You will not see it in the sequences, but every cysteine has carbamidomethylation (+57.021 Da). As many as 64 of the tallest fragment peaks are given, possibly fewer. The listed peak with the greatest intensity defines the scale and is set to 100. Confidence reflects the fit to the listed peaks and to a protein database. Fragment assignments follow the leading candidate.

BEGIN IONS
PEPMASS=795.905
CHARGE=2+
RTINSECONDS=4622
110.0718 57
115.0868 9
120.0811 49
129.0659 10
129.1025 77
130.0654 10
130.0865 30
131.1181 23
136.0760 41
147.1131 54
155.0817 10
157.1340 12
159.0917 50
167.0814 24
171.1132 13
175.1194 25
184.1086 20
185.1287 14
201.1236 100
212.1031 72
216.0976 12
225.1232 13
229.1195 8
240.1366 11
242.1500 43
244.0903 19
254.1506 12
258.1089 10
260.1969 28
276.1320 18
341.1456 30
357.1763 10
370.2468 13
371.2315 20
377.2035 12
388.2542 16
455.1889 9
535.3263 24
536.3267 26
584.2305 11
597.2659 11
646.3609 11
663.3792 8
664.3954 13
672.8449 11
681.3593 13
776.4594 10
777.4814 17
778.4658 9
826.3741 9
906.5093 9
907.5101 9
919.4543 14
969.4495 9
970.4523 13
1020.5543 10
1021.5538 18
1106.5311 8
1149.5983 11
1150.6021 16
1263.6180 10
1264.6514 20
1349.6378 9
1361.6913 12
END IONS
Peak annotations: {"147.1131": "y1 +K", "260.1969": "y2 +L", "388.2542": "y3 +Q", "919.4543": "y7", "1349.6378": "y11", "242.1500": "b2 +LQ", "129.1025": "y1-H2O", "130.0865": "y1-NH3", "370.2468": "y3-H2O", "371.2315": "y3-NH3", "225.1232": "b2-NH3"}
Matches:
* LQMEAVLCEEQLK	fairly high
Mods: only the fixed ones
Explained intensity: 24%
Bonds covered: 5 of 12
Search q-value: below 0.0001
Source protein: Plectin (PYGM, A0ABI7VTX6)
Protein positions: 790-802
Order taken from the database: L1-Q2, M3-V6, L7-E10

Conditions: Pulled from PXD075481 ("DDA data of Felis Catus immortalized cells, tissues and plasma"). The biological material was derived from Felis catus. Sample conditions: material: brain tissue; health: healthy. Proteins were proteolysed with trypsin. MS2 spectra: HCD, acquired on Q Exactive HF.